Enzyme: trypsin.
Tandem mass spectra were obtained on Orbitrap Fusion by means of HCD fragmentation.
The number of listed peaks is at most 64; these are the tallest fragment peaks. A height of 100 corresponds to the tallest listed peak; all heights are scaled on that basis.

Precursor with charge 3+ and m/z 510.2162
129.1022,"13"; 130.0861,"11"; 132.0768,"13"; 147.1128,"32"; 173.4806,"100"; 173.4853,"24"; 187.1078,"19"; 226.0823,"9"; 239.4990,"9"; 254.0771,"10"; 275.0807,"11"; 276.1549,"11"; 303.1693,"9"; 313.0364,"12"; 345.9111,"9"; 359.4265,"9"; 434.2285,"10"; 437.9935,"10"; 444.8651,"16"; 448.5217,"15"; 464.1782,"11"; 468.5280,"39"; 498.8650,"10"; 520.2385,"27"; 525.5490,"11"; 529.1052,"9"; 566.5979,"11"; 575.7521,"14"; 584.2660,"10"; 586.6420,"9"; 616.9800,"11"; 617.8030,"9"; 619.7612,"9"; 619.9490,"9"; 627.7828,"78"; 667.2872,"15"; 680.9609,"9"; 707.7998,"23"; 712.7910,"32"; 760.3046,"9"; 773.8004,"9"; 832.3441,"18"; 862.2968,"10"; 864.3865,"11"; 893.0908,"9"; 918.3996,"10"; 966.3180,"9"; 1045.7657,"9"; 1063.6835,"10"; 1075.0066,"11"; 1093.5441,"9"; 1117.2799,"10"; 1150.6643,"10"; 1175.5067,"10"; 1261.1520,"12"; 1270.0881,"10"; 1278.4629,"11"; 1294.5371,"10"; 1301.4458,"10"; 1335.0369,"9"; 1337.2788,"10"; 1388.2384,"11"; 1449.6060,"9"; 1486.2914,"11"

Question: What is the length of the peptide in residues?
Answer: Residues: 12.

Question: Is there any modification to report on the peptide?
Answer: Yes, the peptide carries carbamidomethylation on C2.

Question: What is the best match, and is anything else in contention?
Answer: NC[Carbamidomethyl]SQSERDEFEK - 0.99

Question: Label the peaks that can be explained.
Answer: y1-H2O = 129.10, y1-NH3 = 130.09, y1 = 147.11, b2 = 275.08, y2 = 276.15, y8++ = 520.24, y9-NH3++ = 575.75, y9++ = 584.27, y10++ = 627.78, y5 = 667.29, y11++ = 707.80